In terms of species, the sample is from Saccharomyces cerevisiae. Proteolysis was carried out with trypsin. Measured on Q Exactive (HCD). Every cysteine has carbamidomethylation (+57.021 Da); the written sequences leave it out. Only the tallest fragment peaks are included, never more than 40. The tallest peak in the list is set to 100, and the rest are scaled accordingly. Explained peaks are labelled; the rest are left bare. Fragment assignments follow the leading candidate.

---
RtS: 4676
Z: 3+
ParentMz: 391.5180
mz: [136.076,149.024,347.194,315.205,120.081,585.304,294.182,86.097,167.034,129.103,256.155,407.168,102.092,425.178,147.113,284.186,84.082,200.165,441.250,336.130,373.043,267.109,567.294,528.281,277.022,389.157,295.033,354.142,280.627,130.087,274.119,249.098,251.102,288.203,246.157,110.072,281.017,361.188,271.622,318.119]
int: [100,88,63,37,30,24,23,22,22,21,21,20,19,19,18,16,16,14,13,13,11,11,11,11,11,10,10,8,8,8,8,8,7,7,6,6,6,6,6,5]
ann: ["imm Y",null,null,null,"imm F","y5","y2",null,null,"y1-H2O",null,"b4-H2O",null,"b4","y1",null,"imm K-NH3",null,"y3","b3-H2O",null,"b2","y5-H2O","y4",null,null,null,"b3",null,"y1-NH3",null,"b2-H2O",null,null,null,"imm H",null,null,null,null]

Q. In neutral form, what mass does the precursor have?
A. The expression (m/z − 1.00728) × 3 evaluates to 1171.532 Da.

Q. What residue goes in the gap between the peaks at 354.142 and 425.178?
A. Peak-to-peak difference 71.036; matches alanine (A), residue mass 71.037.

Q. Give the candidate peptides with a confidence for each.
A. EHSAYGSFFK
Probability: 0.99
Competing matches: n/a

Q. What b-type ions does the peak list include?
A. b2, b3 and b4.

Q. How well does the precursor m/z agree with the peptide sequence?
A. +2.0 ppm, based on a calculated m/z of 391.5172.

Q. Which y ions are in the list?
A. y1, y2, y3, y4 and y5.